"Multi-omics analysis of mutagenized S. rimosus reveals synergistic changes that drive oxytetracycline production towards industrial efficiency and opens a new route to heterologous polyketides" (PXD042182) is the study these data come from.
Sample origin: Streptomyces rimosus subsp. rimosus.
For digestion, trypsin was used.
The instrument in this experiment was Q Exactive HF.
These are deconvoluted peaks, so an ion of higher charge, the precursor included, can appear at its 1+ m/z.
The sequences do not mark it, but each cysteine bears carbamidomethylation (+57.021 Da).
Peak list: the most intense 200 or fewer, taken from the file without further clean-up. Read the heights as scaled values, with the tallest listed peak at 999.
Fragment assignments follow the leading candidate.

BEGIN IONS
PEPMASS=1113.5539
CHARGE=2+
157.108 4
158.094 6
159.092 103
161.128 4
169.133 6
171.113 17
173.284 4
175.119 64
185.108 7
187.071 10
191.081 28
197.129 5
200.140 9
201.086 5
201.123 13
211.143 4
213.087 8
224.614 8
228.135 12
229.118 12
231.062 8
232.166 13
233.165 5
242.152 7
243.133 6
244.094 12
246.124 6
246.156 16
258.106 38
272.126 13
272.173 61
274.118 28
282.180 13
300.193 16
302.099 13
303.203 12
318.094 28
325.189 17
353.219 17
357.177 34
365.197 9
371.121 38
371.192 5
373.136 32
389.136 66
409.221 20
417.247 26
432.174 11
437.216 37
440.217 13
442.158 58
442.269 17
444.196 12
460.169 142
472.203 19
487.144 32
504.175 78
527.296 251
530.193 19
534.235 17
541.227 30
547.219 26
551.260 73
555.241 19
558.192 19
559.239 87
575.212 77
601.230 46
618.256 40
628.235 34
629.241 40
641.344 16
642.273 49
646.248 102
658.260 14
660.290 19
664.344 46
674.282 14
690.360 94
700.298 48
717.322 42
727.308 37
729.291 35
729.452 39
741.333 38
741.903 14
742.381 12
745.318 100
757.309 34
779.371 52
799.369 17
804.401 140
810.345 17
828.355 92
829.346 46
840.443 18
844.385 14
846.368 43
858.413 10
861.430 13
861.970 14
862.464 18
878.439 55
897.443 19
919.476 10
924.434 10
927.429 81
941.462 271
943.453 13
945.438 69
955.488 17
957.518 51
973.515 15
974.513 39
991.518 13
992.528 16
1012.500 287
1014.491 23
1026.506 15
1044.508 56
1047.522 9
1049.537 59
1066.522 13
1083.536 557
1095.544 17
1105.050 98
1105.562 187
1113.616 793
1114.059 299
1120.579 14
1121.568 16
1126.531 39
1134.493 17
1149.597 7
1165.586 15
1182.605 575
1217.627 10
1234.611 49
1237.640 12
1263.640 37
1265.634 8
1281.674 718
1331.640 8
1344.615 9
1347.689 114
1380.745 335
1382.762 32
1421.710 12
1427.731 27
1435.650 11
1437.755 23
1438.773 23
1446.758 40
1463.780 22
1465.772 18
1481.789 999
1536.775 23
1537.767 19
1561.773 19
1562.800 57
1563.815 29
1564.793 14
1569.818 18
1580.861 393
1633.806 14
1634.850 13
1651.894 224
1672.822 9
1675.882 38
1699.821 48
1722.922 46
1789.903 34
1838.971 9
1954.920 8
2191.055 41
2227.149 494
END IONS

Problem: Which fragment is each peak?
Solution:
| m/z | ion |
|---|---|
| 175.119 | y1 |
| 272.173 | y2 |
| 527.296 | y5 |
| 690.360 | y6 |
| 804.401 | y7 |
| 941.462 | y8 |
| 1012.500 | y9 |
| 1083.536 | y10 |
| 1182.605 | y11 |
| 1281.674 | y12 |
| 641.344 | y12²⁺ |
| 1380.745 | y13 |
| 1481.789 | y14 |
| 1580.861 | y15 |
| 1651.894 | y16 |
| 1722.922 | y17 |
| 861.970 | y17²⁺ |
| 919.476 | y18²⁺ |
| 274.118 | b2 |
| 504.175 | b4 |
| 575.212 | b5 |
| 646.248 | b6 |
| 745.318 | b7 |
| 846.368 | b8 |
| 945.438 | b9 |
| 1044.508 | b10 |
| 1699.821 | b16 |
| 1954.920 | b19 |
| 1026.506 | b20²⁺ |
| 157.108 | y1-H2O |
| 158.094 | y1-NH3 |
| 924.434 | y8-NH3 |
| 1165.586 | y11-NH3 |
| 1463.780 | y14-H2O |
| 628.235 | b6-H2O |
| 727.308 | b7-H2O |
| 828.355 | b8-H2O |
| 927.429 | b9-H2O |
| 246.124 | a2 |
| 547.219 | a5 |
| 618.256 | a6 |
| 717.322 | a7 |
| 1105.050 | p-NH3²⁺ |
| 171.113 | internal AV |
| 187.071 | internal DA |
| 201.123 | internal VT |
| 231.062 | internal DD |
| 242.152 | internal AAV |
| 282.180 | internal VTV-H2O |
| 300.193 | internal VTV |
| 302.099 | internal DDA |
| 318.094 | internal SDD |
| 357.177 | internal DAAV |
| 373.136 | internal DDAA |
| 159.092 | Imm-W |
| 862.464 | y17²⁺ iso1 |

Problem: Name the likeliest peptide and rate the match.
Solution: {"WSDDAAVTVVVAAHNYPGTPR": "99%"}

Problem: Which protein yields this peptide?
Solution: Phosphoribosylamine--glycine ligase (purD, A0ABY3Z2V5), residues 314 to 334.